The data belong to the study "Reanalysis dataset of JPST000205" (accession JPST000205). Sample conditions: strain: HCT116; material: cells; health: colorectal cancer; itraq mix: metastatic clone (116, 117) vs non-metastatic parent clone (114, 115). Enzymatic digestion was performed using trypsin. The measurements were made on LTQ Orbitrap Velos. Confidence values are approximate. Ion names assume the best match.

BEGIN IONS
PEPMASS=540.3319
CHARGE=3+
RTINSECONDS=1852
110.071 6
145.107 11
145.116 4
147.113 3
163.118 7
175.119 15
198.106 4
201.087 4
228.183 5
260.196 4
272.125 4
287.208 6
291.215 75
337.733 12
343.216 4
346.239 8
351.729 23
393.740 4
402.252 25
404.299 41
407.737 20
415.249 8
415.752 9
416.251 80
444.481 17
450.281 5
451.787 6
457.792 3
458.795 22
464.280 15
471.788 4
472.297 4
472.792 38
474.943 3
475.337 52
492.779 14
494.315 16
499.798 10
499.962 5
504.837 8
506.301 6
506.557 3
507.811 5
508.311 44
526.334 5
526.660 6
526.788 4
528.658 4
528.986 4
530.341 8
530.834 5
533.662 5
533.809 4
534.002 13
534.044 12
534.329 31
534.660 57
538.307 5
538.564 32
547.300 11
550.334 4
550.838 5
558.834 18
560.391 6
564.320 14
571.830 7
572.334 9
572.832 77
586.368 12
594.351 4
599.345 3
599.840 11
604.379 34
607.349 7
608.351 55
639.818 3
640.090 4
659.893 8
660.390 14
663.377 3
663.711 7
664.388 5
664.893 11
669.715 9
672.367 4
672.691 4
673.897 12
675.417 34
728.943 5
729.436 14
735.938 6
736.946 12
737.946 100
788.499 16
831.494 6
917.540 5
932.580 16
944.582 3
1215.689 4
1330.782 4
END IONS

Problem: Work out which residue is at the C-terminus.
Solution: The residue is lysine (K).

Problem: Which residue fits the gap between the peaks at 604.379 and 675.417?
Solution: Measured gap 71.038 versus residue mass 71.037: a match to alanine (A).

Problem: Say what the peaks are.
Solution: [(201.087, "int(AE)"), (272.125, "int(AEA)"), (287.208, "b2²⁺"), (291.215, "y1"), (343.216, "b3-NH3²⁺"), (351.729, "b3²⁺"), (404.299, "y2"), (407.737, "b4-NH3²⁺"), (416.251, "b4²⁺"), (464.280, "b5-NH3²⁺"), (472.792, "b5²⁺"), (475.337, "y3"), (499.798, "b6-NH3²⁺"), (508.311, "b6²⁺"), (534.329, "parent-H2O³⁺"), (534.660, "parent-NH3³⁺"), (564.320, "b7-NH3²⁺"), (572.832, "b7²⁺"), (586.368, "y4-H2O"), (599.345, "b8-H2O²⁺"), (599.840, "b8-NH3²⁺"), (604.379, "y4"), (608.351, "b8²⁺"), (659.893, "y9²⁺"), (664.893, "b9²⁺"), (675.417, "y5"), (788.499, "y6"), (831.494, "b4"), (917.540, "y7"), (944.582, "b5"), (1215.689, "b8")]

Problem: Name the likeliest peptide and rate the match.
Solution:
1) (itraq4)-RK(itraq4)EELAEALK(itraq4) (prob. 99%)

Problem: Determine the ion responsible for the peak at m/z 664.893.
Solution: The ion at m/z 664.893 is b9²⁺, corresponding to the first 9 residues (RKEELAEAL), charge 2+.

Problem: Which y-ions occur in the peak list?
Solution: y1, y2, y3, y4, y5, y6, y7 and y9.

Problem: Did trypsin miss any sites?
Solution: Yes, 2: after R1 and K2.

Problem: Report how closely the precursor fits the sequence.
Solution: That is an error of -2.5 ppm, since the calculated m/z is 540.3333.